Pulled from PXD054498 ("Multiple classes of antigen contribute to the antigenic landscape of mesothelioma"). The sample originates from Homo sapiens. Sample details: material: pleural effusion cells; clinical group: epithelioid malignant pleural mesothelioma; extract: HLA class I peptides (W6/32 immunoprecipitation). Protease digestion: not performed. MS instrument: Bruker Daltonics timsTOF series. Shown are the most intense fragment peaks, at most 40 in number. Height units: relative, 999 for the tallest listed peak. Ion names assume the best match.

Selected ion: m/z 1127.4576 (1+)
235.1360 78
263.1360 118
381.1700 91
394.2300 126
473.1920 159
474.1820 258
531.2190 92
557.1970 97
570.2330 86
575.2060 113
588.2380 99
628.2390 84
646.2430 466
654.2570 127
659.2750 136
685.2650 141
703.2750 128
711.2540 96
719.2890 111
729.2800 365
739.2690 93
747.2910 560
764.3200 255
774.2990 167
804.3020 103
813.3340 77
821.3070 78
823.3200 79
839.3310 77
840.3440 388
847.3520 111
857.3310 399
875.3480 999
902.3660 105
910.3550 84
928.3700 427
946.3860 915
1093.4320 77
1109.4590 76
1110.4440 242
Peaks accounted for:
381.17	y3
654.26	y6
840.34	y7
531.22	b5
646.24	b6
747.29	b7
875.35	b8
946.39	b9
823.32	y7-NH3
628.24	b6-H2O
729.28	b7-H2O
857.33	b8-H2O
928.37	b9-H2O
719.29	a7
847.35	a8
1109.46	p-H2O
1110.44	p-NH3
Peptide candidates:
  ATDWGDTQAY - firm, 99%
Mods: none
Calculated mass: 1126.4567 Da
Precursor error: -5.7 ppm
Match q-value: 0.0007
Protein: Uridine diphosphate glucose pyrophosphatase NUDT22 (NUDT22, Q9BRQ3)
Species: Homo sapiens
Order taken from the database: A1-D3